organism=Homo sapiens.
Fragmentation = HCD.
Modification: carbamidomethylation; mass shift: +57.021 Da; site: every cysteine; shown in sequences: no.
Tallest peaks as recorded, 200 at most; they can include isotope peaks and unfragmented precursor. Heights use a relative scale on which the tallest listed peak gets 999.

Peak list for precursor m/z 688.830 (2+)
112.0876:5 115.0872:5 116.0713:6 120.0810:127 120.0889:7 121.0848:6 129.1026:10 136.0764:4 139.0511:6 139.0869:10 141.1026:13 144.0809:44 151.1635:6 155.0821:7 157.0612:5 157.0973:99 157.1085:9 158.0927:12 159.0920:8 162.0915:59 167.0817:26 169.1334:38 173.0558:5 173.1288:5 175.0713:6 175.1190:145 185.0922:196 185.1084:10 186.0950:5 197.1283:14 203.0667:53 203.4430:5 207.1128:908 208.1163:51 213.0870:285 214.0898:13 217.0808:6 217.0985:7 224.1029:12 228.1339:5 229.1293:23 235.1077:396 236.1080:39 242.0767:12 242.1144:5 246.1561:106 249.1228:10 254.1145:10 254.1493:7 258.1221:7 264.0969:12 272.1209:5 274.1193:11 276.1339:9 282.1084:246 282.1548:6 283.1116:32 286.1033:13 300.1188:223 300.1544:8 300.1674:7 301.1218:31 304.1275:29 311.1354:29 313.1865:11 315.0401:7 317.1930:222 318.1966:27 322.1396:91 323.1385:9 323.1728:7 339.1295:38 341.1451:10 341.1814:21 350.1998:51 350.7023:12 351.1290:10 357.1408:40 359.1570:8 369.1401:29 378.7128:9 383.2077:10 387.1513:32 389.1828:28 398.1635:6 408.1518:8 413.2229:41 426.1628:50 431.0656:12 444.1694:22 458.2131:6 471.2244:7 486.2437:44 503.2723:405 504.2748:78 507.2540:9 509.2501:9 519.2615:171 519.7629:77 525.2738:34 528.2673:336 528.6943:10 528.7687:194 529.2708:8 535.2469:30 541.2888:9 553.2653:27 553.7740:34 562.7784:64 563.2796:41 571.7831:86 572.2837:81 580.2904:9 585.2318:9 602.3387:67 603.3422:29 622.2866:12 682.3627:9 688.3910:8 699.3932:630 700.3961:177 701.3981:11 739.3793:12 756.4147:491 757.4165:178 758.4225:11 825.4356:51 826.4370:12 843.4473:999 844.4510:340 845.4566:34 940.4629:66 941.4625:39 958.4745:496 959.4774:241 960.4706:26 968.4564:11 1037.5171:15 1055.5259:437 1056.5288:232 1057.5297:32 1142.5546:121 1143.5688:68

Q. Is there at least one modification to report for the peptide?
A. Nope.

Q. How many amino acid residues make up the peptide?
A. It contains 13 residues.

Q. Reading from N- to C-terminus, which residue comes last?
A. Arginine (R).

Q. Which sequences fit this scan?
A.
- SFSPDSGPVWAAR: probable

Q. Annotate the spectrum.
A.
- imm(R-NH3), 112.0876
- imm(F), 120.0810
- imm(F) M+1, 121.0848
- internal GP, 155.0821
- internal SP-CO, 157.0973
- y1-H2O, 157.1085
- y1-NH3, 158.0927
- imm(W), 159.0920
- internal SP-H2O, 167.0817
- internal PV-CO, 169.1334
- internal DS-CO, 175.0713
- y1, 175.1190
- internal SP, 185.0922
- internal SP M+1, 186.0950
- internal PV, 197.1283
- internal DS, 203.0667
- a2, 207.1128
- a2 M+1, 208.1163
- internal PD, 213.0870
- internal PD M+1, 214.0898
- b2-H2O, 217.0985
- internal SGP-H2O, 224.1029
- y2-NH3, 229.1293
- b2, 235.1077
- internal SGP, 242.1144
- y2, 246.1561
- internal GPV, 254.1493
- internal WA, 258.1221
- internal SPD-H2O, 282.1084
- internal SPD-H2O M+1, 283.1116
- internal SPD, 300.1188
- y3-NH3, 300.1674
- internal SPD M+1, 301.1218
- b3-H2O, 304.1275
- y3, 317.1930
- y3 M+1, 318.1966
- b3, 322.1396
- internal SGPV, 341.1814
- y6^2, 350.1998
- y6^2 M+1, 350.7023
- internal PDSG, 357.1408
- y7^2, 378.7128
- internal PVW, 383.2077
- internal SPDS, 387.1513
- y8-H2O^2, 413.2229
- y9-NH3^2, 471.2244
- y4-NH3, 486.2437
- y4, 503.2723
- y4 M+1, 504.2748
- y10-H2O^2, 519.2615
- y10-H2O^2 M+1, 519.7629
- y10^2, 528.2673
- y10^2 M+1, 528.7687
- y10^2 M+2, 529.2708
- internal PDSGPV, 553.2653
- y11-H2O^2, 562.7784
- y11-H2O^2 M+1, 563.2796
- y11^2, 571.7831
- y11^2 M+1, 572.2837
- y5, 602.3387
- y5 M+1, 603.3422
- y6-NH3, 682.3627
- y6, 699.3932
- y6 M+1, 700.3961
- y6 M+2, 701.3981
- y7, 756.4147
- y7 M+1, 757.4165
- y7 M+2, 758.4225
- y8-H2O, 825.4356
- y8-H2O M+1, 826.4370
- y8, 843.4473
- y8 M+1, 844.4510
- y8 M+2, 845.4566
- y9-H2O, 940.4629
- y9-H2O M+1, 941.4625
- y9, 958.4745
- y9 M+1, 959.4774
- y10-H2O, 1037.5171
- y10, 1055.5259
- y10 M+1, 1056.5288
- y10 M+2, 1057.5297
- y11, 1142.5546